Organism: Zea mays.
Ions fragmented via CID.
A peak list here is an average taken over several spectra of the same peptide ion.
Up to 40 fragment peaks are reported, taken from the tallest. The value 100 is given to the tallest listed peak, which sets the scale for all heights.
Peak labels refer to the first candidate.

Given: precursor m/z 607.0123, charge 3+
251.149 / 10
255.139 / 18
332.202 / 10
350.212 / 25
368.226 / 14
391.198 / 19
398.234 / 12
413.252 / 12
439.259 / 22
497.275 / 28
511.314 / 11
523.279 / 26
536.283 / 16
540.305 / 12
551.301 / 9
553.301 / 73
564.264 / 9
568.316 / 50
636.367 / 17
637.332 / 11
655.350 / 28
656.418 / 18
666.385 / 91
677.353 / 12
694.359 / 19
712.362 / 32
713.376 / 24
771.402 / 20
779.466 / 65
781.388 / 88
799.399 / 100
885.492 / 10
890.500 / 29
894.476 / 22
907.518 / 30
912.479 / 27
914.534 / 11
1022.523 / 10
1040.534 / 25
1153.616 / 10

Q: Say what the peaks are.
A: 255.139 is y(2), 368.226 is y(3), 439.259 is y(4), 553.301 is y(5), 666.385 is y(6), 779.466 is y(7), 907.518 is y(8), 251.149 is b(2), 350.212 is b(3), 497.275 is b(4), 568.316 is b(5), 655.350 is b(6), 712.362 is b(7), 799.399 is b(8), 912.479 is b(9), 1040.534 is b(10), 1153.616 is b(11), 890.500 is y(8)-NH3, 332.202 is b(3)-H2O, 637.332 is b(6)-H2O, 694.359 is b(7)-H2O, 781.388 is b(8)-H2O, 391.198 is b(8)-H2O++, 894.476 is b(9)-H2O, 1022.523 is b(10)-H2O, 771.402 is a(8), 398.234 is internal-NALV, 713.376 is b(7) iso1

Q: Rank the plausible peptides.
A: HLVFASGSLQLINALVH (confident, 99%)